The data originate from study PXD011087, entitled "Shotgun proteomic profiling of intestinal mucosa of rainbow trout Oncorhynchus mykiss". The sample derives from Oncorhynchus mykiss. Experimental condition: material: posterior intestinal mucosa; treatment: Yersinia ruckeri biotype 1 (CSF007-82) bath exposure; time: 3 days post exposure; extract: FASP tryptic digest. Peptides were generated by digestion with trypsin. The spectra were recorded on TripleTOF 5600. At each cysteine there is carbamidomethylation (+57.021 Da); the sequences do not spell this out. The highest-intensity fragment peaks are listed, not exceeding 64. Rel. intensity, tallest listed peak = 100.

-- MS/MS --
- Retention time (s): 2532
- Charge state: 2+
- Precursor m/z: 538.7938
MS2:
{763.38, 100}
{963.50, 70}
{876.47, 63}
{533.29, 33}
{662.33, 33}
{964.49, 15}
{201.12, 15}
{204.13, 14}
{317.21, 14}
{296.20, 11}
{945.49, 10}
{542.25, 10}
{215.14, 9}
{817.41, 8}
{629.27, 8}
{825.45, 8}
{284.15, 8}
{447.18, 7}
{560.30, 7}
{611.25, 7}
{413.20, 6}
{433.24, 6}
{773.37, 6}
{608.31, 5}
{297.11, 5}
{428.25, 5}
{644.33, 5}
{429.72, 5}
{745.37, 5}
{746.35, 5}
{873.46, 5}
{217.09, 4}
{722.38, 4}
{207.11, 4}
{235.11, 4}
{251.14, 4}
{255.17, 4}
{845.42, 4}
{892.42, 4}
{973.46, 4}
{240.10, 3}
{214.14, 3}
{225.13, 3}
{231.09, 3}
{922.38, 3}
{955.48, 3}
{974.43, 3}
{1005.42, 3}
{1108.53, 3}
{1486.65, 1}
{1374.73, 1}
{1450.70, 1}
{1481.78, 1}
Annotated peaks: 763.38 is y7, 963.50 is y9, 876.47 is y8, 533.29 is y5, 662.33 is y6, 201.12 is b2, 204.13 is y2, 317.21 is y3, 296.20 is b3-H2O, 945.49 is y9-H2O, 215.14 is LT internal, 428.25 is y4-H2O, 644.33 is y6-H2O, 429.72 is y8-H2O²⁺, 745.37 is y7-H2O, 746.35 is y7-NH3, 873.46 is b8
Putative peptide: LSLTESEIGK
ID confidence: confident, 99%
Formula: C46H81N11O18
Mass error: -2.8 ppm
Explained intensity: 70%
Bond coverage: 7 of 9
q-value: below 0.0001
Neutral mass: 1075.573 Da
Residues the ladder does not order: S6-E7, G9-K10